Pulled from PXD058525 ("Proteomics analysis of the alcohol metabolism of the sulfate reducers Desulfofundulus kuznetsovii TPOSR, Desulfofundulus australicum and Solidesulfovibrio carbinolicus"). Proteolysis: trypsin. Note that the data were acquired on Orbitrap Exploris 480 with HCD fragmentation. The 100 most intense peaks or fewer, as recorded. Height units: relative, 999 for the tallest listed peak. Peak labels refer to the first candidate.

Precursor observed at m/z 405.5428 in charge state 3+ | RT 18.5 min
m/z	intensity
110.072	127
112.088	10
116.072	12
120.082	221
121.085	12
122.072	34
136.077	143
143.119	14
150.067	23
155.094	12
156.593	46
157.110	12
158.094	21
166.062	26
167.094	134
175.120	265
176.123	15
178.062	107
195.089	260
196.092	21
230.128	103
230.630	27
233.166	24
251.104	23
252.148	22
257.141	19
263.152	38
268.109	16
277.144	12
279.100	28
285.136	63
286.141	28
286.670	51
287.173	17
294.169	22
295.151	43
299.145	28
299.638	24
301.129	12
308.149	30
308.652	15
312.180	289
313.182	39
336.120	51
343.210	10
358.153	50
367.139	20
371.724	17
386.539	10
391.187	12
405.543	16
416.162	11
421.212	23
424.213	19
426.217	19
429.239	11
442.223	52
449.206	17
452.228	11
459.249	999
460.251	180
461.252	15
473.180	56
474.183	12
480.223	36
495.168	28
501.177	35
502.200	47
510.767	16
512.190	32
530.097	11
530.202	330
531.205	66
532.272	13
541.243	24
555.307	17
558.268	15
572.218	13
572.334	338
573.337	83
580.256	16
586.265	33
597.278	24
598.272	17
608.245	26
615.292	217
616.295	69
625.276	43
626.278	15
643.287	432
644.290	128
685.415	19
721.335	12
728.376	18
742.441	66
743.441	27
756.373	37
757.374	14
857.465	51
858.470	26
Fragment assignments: y1 +R at 175.120 | y2 +H at 312.180 | y2(2+) at 156.593 | y3 +F at 459.249 | y3(2+) at 230.128 | y4 +I at 572.334 | y4(2+) at 286.670 | y5 +L at 685.415 | y5(2+) at 343.210 | y6 +G at 742.441 | y6(2+) at 371.724 | y7 +D at 857.465 | y7(2+) at 429.239 | y8(2+) +Y at 510.767 | b2 +GH at 195.089 | b3 +Y at 358.153 | b4 +D at 473.180 | b5 +G at 530.202 | b6 +L at 643.287 | b7 +I at 756.373 | b8(2+) +F at 452.228 | y1-H2O at 157.110 | y1-NH3 at 158.094 | y2-H2O at 294.169 | y2-NH3 at 295.151 | y3-NH3 at 442.223 | y4-NH3 at 555.307 | b5-H2O at 512.190 | b6-H2O at 625.276 | a2 at 167.094 | a6 at 615.292 | a7 at 728.376 | prec(3+) at 405.543 | internal YD-CO at 251.104 | internal FH-CO at 257.141 | internal YD at 279.100 | internal FH at 285.136 | internal DGL at 286.141 | internal HY at 301.129 | internal YDG at 336.120 | internal HYD at 416.162 | internal YDGL at 449.206 | immonium H at 110.072 | immonium R-NH3 at 112.088 | immonium F at 120.082 | immonium Y at 136.077 | immonium F+i at 121.085 | y1+i at 176.123 | b2+i at 196.092 | y3(2+)+i at 230.630 | y4(2+)+i at 287.173 | y2+i at 313.182 | y3+i at 460.251 | y3+2i at 461.252 | b4+i at 474.183 | b5+i at 531.205 | y4+i at 573.337 | a6+i at 616.295 | b6-H2O+i at 626.278 | b6+i at 644.290 | y6+i at 743.441 | b7+i at 757.374 | y7+i at 858.470
Best candidate: GHYDGLIFHR
Confidence: near certain
Runners-up: none found
Modified residues: none; Calculated monoisotopic mass: 1213.5992 Da; Error: +6.0 ppm; Backbone bonds with an ion: 8 of 9; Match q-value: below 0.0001; From protein: Peptidyl-prolyl cis-trans isomerase (C3Y92_08645, A0A4P6I0N0); Measured neutral mass: 1213.607 Da; Residues the ladder does not order: G1-H2